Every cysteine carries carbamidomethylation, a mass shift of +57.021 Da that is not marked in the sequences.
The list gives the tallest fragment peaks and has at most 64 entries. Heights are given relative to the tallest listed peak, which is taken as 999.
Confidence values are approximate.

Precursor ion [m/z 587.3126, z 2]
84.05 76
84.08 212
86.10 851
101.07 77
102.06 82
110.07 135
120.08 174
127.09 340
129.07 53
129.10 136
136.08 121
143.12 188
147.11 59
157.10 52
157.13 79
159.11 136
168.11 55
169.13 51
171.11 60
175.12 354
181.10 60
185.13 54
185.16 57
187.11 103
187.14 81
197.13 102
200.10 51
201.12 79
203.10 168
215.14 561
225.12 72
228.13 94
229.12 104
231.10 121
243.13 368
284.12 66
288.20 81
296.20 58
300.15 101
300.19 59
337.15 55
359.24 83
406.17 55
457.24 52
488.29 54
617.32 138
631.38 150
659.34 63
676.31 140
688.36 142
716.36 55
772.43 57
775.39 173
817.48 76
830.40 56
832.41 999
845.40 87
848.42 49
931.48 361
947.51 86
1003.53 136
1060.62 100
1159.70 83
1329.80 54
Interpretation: ELVGSAEEALR [90%]
Cleavages seen: 9 of 10 | Order not fixed by the main ion series: E1-L2
Annotation: 175.12 [y1]; 288.20 [y2]; 359.24 [y3]; 488.29 [y4]; 617.32 [y5]; 688.36 [y6]; 775.39 [y7]; 832.41 [y8]; 931.48 [y9]; 243.13 [b2]; 457.24 [y9-H2O++]; 225.12 [b2-H2O]; 102.06 [a1]; 215.14 [a2]; 129.10 [VG-CO internal]; 157.10 [VG internal]; 157.13 [AL-CO internal]; 185.13 [AL internal]; 84.05 [imm(E-H2O)]; 86.10 [imm(L/I)]

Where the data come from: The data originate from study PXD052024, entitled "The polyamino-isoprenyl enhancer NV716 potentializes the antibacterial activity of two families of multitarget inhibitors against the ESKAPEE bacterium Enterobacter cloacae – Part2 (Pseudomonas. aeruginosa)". The origin of the sample is Pseudomonas aeruginosa BWHPSA046. The sample: strain: PAO1; material: total cell lysate; extract: streptavidin enrichment of desthiobiotin-clicked proteins. The proteins were cleaved with trypsin. Spectrometer: Q Exactive Plus. Fragment peaks have been charge-reduced to 1+ wherever their charge could be determined.